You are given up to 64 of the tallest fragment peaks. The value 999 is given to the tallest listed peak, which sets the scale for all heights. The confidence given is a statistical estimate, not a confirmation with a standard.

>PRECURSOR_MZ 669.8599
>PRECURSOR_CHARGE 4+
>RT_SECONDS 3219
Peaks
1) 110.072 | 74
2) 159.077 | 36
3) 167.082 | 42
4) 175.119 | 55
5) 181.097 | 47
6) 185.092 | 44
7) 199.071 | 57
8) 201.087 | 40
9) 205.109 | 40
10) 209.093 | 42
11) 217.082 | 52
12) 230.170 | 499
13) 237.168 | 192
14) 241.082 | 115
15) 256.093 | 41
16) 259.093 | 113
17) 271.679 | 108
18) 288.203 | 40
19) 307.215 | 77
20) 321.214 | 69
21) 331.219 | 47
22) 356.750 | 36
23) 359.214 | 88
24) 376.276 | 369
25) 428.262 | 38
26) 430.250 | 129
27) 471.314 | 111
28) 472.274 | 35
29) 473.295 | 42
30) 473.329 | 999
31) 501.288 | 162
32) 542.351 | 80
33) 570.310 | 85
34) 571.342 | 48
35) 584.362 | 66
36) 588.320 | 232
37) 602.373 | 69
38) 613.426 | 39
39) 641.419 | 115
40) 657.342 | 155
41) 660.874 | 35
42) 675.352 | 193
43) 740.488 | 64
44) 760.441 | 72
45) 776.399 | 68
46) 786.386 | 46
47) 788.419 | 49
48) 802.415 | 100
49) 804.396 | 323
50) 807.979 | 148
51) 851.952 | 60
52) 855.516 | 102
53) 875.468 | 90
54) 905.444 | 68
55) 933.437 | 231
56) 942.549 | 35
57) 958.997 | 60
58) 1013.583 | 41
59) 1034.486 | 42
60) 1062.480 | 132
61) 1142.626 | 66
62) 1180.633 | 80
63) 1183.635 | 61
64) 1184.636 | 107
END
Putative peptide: [+229.1629]-EAASSEEEPSK[+229.1629]VVDSAEPK[+229.1629] (near certain, 99%)
Modified residues: a TMT 6/10/11-plex tag on the N-terminus, a TMT 6/10/11-plex tag on K11 and a TMT 6/10/11-plex tag on K19
Monoisotopic mass: 2675.4110 Da
Bond coverage: 15 of 18
Labelled peaks: 376.276: y1, 473.329: y2, 237.168: y2^2, 602.373: y3, 760.441: y5, 875.468: y6, 807.979: y11^2, 359.214: b1, 430.250: b2, 501.288: b3, 588.320: b4, 675.352: b5, 804.396: b6, 933.437: b7, 1062.480: b8, 802.415: b11^2, 851.952: b12^2, 958.997: b14^2, 584.362: y3-H2O, 570.310: b4-H2O, 657.342: b5-H2O, 786.386: b6-H2O, 331.219: a1, 473.295: a3, 776.399: a6, 905.444: a7, 1034.486: a8, 159.077: int AS, 167.082: int PS-H2O, 185.092: int PS, 199.071: int SE-H2O, 201.087: int AE, 217.082: int SE, 241.082: int EE-H2O, 259.093: int EE, 542.351: int PSK[+229.1629], 641.419: int PSK[+229.1629]V, 740.488: int PSK[+229.1629]VV, 855.516: int PSK[+229.1629]VVD, 230.170: intact tag

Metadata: The origin of the sample is Drosophila melanogaster. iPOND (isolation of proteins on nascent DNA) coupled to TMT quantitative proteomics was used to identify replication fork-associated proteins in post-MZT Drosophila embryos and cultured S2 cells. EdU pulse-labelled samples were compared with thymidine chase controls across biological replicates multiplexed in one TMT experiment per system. Experimental condition: extract: iPOND streptavidin pull-down of EdU-labelled nascent chromatin; multiplexed conditions: EdU pulse and thymidine chase replicates. enzyme=trypsin. Peptide fragmentation: HCD.